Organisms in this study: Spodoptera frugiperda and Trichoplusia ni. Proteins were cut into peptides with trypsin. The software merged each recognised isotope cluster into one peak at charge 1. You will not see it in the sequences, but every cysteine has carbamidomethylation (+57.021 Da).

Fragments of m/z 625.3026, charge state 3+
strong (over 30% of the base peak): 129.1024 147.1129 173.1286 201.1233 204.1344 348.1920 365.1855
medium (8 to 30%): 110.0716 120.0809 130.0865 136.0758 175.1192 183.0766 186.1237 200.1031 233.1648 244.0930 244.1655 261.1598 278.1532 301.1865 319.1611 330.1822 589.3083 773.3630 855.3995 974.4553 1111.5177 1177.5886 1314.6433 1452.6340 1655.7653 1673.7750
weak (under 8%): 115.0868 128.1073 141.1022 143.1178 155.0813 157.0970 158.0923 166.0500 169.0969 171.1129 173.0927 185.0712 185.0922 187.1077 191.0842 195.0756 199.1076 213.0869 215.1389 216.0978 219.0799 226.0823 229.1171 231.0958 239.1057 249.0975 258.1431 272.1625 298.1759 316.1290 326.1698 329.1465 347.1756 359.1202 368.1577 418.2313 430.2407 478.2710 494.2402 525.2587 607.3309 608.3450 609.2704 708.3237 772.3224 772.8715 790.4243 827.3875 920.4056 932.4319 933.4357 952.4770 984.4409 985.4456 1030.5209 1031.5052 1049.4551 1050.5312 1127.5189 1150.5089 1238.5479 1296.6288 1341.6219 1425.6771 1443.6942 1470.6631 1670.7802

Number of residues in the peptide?
Its length is 16 residues.

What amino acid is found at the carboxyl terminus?
K, lysine.

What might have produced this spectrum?
1. SLETEHFTRPEEVDGK (0.99)

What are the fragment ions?
H immonium 110.0716 | F immonium 120.0809 | y1-H2O 129.1024 | y1-NH3 130.0865 | y1 147.1129 | a2 173.1286 | y2-H2O 186.1237 | y2-NH3 187.1077 | b2 201.1233 | y2 204.1344 | ET-H2O internal 213.0869 | EV internal 229.1171 | ET internal 231.0958 | y3 319.1611 | TEH internal 368.1577 | y4 418.2313 | y13++ 772.8715 | y7 773.3630 | b15-H2O++ 855.3995 | y9 1030.5209 | y10 1177.5886 | y11-H2O 1296.6288 | y11 1314.6433 | y12-H2O 1425.6771 | y12 1443.6942 | y14-H2O 1655.7653 | b14 1670.7802 | y14 1673.7750